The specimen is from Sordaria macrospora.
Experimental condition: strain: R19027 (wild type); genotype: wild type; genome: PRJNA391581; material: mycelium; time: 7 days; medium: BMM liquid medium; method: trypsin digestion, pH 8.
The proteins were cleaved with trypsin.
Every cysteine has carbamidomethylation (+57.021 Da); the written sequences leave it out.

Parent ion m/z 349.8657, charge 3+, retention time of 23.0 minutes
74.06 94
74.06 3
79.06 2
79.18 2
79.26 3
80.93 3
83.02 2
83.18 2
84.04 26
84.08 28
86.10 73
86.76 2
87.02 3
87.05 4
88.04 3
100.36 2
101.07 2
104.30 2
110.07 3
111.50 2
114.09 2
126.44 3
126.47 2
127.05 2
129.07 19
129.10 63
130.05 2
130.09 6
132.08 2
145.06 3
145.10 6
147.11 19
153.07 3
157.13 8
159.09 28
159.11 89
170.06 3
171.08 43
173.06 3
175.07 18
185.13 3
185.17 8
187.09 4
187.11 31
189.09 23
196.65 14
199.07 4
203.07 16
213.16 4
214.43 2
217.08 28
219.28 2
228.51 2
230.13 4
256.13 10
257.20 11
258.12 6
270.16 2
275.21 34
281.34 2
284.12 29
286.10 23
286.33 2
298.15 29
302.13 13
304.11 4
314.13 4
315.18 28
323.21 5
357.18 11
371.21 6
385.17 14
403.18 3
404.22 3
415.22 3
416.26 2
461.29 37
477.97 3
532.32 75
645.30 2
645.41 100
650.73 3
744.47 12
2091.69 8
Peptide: TDSVLAWKK
Match probability: 99%
Not ruled out: none
Mods: none | Formula: C48H78N12O14 | Calculated monoisotopic mass: 1046.5760 Da | Error: -0.7 ppm | Bond coverage: 7 of 8 | Protein: CAP-Gly domain-containing protein (SMACR_02414, A0A8S8ZE01) | Protein's organism: Sordaria macrospora | Order not shown by the fragments: T1-D2
Fragment ions: y1²⁺ = 74.06; imm. K-NH3 = 84.08; imm. L/I = 86.10; imm. D = 88.04; y1-H2O = 129.10; y1-NH3 = 130.09; y1 = 147.11; internal LA-CO = 157.13; imm. W = 159.09; internal SV-CO = 159.11; internal DS-CO = 175.07; internal LA = 185.13; internal VL-CO = 185.17; internal SV = 187.11; a2 = 189.09; b2-H2O = 199.07; internal DS = 203.07; internal VL = 213.16; b2 = 217.08; internal AW-CO = 230.13; y2-H2O = 257.20; internal AW = 258.12; y2 = 275.21; internal DSV-H2O = 284.12; b3-H2O = 286.10; internal DSV = 302.13; b3 = 304.11; internal WK = 315.18; y5²⁺ = 323.21; internal LAW = 371.21; b4-H2O = 385.17; b4 = 403.18; internal DSVL = 415.22; y7²⁺ = 416.26; y3 = 461.29; y4 = 532.32; y5 = 645.41; y6 = 744.47